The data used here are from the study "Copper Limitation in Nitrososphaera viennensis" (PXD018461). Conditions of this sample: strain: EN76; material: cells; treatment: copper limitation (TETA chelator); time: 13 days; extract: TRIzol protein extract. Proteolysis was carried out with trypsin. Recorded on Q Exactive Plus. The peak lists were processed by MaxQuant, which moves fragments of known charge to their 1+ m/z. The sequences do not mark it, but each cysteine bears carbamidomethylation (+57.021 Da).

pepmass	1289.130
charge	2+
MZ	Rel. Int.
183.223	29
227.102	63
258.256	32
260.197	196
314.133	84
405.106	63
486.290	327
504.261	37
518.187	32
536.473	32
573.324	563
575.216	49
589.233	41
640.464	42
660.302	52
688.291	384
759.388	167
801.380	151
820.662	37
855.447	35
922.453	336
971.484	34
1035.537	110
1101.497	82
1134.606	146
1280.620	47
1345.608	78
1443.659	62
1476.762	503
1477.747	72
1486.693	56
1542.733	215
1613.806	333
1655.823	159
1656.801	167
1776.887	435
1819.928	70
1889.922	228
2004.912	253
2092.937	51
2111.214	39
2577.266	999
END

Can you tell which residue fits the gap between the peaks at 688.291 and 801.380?
Here the gap is 113.089, a match for leucine or isoleucine (L/I) with its residue mass of 113.084.

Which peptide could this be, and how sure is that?
AVCDELIYHGADVVIYADSPELK
Reliability: 0.99

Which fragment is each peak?
227.102: internal PE; 260.197: y2; 314.133: internal SPE; 405.106: internal CDE; 486.290: y4; 573.324: y5; 575.216: b5; 660.302: a6; 688.291: b6; 759.388: y7; 801.380: b7; 922.453: y8; 1035.537: y9; 1101.497: b9; 1134.606: y10; 1280.620: p-17^2; 1443.659: b13; 1476.762: y14; 1542.733: b14; 1613.806: y15; 1655.823: b15; 1776.887: y16; 1889.922: b17; 2004.912: b18; 2577.266: p

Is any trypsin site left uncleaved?
None present.